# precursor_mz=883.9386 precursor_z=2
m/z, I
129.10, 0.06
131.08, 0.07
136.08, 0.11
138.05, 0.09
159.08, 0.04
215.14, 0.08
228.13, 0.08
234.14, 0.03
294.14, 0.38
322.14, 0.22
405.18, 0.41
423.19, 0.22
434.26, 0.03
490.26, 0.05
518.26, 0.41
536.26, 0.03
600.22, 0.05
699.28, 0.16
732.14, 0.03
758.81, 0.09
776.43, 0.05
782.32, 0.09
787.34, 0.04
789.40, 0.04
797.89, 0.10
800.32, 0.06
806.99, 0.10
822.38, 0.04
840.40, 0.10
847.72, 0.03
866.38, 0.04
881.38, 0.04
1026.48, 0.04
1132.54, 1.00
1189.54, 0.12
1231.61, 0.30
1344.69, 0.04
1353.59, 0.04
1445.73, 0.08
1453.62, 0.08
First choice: [+57.0215]-TYTIVPEDEEVTVSK
Confidence: probable
Modifications: carbamidomethylation on the N-terminus
Calculated mass: 1765.8622 Da
Bond coverage: 7 of 14
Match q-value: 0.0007
Neutral mass: 1765.863 Da
Peak identities:
m/z 1132.54: y10
m/z 405.18: b3-H2O
m/z 518.26: b4-H2O
m/z 294.14: a2
m/z 1231.61: y11
m/z 322.14: b2
m/z 423.19: b3
m/z 699.28: internal PEDEEV
m/z 136.08: immonium Y
m/z 215.14: internal TI
m/z 1445.73: y13
m/z 131.08: a1
m/z 129.10: y1-H2O
m/z 600.22: internal PEDEE
m/z 1344.69: y12
m/z 159.08: b1
m/z 234.14: y2
m/z 434.26: y4
m/z 536.26: b4

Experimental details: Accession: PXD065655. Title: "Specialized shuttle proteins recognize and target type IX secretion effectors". Biological source: Flavobacterium johnsoniae. Experimental condition: strain: CJ1827 (streptomycin-resistant derivative of ATCC 17061); material: cell lysate; medium: Casitone Yeast Extract (CYE); extract: anti-GFP co-immunoprecipitation after DSSO cross-linking. Protease: trypsin. Mass spectrometer: Q Exactive Plus. Fragment m/z values are singly charged equivalents where a charge could be assigned, and as recorded otherwise.